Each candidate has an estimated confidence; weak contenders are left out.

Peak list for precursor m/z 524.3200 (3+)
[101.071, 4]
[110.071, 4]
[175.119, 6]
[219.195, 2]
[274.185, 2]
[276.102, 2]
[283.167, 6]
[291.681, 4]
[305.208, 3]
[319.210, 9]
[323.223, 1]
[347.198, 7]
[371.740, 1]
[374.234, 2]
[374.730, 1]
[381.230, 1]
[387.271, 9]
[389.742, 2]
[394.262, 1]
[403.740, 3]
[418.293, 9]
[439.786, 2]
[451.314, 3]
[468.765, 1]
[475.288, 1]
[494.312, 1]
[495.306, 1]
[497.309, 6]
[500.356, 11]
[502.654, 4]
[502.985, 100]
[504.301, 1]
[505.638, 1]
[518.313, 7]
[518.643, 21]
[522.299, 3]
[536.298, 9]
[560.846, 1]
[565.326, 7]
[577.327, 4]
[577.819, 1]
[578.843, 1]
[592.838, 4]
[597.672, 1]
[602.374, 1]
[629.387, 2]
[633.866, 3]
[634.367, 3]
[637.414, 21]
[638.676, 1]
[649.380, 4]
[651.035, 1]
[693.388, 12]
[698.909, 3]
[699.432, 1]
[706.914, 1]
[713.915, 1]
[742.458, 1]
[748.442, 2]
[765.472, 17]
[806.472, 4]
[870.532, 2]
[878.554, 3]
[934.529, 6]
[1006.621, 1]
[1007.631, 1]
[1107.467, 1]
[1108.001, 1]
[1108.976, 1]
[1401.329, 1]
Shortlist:
  (itraq8)-IM(ox)QLQHILVR [very high, 99%]
PTMs: an iTRAQ 8-plex tag on the N-terminus and oxidation on M2
Calculated mass: 1569.9332 Da
Mass error: +3.2 ppm
Intensity explained: 78%
Bond coverage: 9 of 9
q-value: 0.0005
Measured neutral mass: 1569.938 Da
Fragment ions: y1 at 175.119, y2 at 274.185, y3 at 387.271, y4 at 500.356, y5 at 637.414, y5(2+) at 319.210, y6 at 765.472, y7 at 878.554, y7(2+) at 439.786, y8 at 1006.621, y9(2+) at 577.327, b1 at 418.293, b2 at 565.326, b3 at 693.388, b4 at 806.472, b5 at 934.529, b6(2+) at 536.298, b7(2+) at 592.838, b8(2+) at 649.380, b9(2+) at 698.909, y6-NH3 at 748.442, y6-NH3(2+) at 374.730, b3-CH4SO at 629.387, b5-CH4SO at 870.532, precursor-CH4SO(3+) at 502.985, precursor-H2O(3+) at 518.313, precursor-NH3(3+) at 518.643, internal M(ox)Q at 276.102, imm. Q at 101.071, imm. H at 110.071, y8 13C at 1007.631

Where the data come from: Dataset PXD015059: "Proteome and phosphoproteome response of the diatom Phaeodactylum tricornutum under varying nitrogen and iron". The sample was prepared from Phaeodactylum tricornutum. Conditions of this sample: material: cells. The peptides result from digestion with trypsin. MS used: LTQ Orbitrap Velos.